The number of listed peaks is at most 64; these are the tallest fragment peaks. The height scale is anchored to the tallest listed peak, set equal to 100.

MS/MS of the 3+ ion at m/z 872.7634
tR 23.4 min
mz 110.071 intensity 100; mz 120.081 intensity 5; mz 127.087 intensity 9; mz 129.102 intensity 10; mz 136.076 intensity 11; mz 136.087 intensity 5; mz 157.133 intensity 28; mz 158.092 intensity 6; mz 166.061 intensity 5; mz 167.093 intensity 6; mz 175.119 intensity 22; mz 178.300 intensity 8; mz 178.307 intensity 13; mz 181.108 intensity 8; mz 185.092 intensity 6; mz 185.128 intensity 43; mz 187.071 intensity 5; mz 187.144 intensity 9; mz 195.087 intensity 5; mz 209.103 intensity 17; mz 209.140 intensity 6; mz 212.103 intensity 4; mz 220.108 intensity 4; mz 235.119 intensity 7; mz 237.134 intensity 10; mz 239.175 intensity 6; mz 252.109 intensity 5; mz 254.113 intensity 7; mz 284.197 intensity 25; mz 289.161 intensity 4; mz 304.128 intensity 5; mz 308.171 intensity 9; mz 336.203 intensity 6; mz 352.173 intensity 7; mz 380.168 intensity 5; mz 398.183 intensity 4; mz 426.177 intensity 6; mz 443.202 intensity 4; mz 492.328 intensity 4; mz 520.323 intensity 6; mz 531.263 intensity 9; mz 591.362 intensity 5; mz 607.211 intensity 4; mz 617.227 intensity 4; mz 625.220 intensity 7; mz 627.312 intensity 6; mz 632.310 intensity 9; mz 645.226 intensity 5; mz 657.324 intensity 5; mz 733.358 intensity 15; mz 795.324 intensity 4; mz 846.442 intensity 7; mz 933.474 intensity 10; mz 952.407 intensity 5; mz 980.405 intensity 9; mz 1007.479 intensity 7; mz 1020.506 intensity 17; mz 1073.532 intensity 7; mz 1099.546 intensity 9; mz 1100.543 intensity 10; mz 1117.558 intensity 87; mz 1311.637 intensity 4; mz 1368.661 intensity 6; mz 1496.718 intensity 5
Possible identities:
* AIVVHAGEDDLGAGGHPSSLTTGNAGGR, firm, 99%
PTMs: none; Chemical formula: C108H174N36O40; Theoretical neutral mass: 2615.2688 Da; Share of listed intensity explained: 74%; Bond coverage: 17 of 27; Taxon: Scylla paramamosain
Peaks accounted for: 110.071 H immonium, 157.133 a2, 158.092 y1-NH3, 167.093 int. GH-CO, 175.119 y1, 181.108 int. HA-CO, 185.092 int. PS, 185.128 b2, 187.071 int. GE, 195.087 int. GH, 209.103 int. HA, 209.140 int. VH-CO, 235.119 int. HP, 237.134 int. VH, 252.109 int. GGH, 284.197 b3, 289.161 y3, 308.171 int. VHA, 336.203 int. VVH, 492.328 a5, 520.323 b5, 531.263 y6, 591.362 b6, 632.310 y7, 733.358 y8, 846.442 y9, 933.474 y10, 1007.479 b10, 1020.506 y11, 1099.546 y12-H2O, 1100.543 y12-H2O M+1, 1117.558 y12, 1311.637 y14, 1368.661 y15, 1496.718 y17

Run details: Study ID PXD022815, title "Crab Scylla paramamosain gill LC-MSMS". Species: Scylla paramamosain. Cleaved with trypsin. For these measurements the instrument was Orbitrap Fusion Lumos and fragmentation was done by HCD.